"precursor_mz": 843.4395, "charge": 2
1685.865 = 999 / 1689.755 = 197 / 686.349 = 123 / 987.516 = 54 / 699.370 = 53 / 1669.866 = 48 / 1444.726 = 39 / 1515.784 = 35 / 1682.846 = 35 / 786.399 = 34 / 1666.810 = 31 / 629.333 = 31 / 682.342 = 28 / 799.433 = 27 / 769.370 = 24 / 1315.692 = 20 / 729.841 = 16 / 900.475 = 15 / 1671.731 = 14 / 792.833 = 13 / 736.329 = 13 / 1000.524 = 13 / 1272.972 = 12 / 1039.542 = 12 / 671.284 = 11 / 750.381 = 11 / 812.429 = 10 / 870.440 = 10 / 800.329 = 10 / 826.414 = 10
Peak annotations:
  629.33 y5+
  686.35 y6+
  799.43 y7+
  900.48 y8+
  987.52 y9+
  1315.69 y11+
  1444.73 y12+
  1515.78 y13+
  699.37 b6+
  786.40 b7+
  1000.52 b9+
  682.34 b6-NH3+
  769.37 b7-NH3+
  1039.54 b10-H2O+
Rank 1: GLAENK(+86.04)STLGPEEVR, strong, 90%
Mods: hydroxyisobutyrylation on K6
Elemental formula: C71H120N20O27
Calculated mass: 1684.8632 Da
Error: +0.8 ppm
Explained intensity: 26%

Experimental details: The sample derives from Mus musculus. The sample: material: kidney. The digest was prepared with trypsin. Data acquired on timsTOF Pro. Multiply charged fragments may be listed at their singly charged m/z, since the data were charge-deconvoluted.